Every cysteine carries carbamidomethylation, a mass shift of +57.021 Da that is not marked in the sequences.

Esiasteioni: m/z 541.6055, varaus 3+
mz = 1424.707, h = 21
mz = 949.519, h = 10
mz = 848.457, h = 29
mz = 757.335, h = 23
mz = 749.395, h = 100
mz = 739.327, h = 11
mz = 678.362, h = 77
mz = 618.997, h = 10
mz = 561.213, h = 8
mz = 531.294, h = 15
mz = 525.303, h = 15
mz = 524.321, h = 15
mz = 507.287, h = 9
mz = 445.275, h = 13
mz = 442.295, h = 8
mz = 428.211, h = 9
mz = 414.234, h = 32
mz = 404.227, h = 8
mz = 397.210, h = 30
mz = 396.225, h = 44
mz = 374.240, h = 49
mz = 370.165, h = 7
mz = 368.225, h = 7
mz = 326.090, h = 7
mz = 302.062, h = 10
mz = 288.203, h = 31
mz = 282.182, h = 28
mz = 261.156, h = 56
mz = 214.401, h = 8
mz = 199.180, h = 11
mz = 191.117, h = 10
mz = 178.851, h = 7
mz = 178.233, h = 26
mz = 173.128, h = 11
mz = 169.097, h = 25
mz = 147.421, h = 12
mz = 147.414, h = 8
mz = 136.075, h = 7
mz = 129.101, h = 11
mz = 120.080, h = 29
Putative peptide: QTDESITVAFQDLR
ID confidence: 0.99
Mods: none; Calculated monoisotopic mass: 1621.7948 Da; Mass error: -0.1 ppm; Intensity explained: 38%; Source protein: Vacuolar protein-sorting-associated protein 36 (LOC113508447, A0A7E5X299); Location: 184-197; Species: Trichoplusia ni; Precursor neutral mass: 1621.795 Da; Order not shown by the fragments: Q1-S5, Q11-D12, L13-R14
Ions assigned:
immonium F: 120.080
y2: 288.203
y4: 531.294
b5: 561.213
y5: 678.362
y6: 749.395
b7-H2O: 757.335
y7: 848.457
y8: 949.519

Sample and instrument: The study covers Spodoptera frugiperda and Trichoplusia ni. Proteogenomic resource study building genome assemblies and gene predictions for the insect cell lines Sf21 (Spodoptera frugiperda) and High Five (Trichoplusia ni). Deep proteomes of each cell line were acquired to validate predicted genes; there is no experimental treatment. The sample: strain: High Five; material: cells; extract: tryptic peptides, high pH reversed-phase prefractionated; method: MaxQuant Andromeda peak list, HCD FTMS. Digestion was done with trypsin. Charge deconvolution was applied to those fragments whose charge was readable.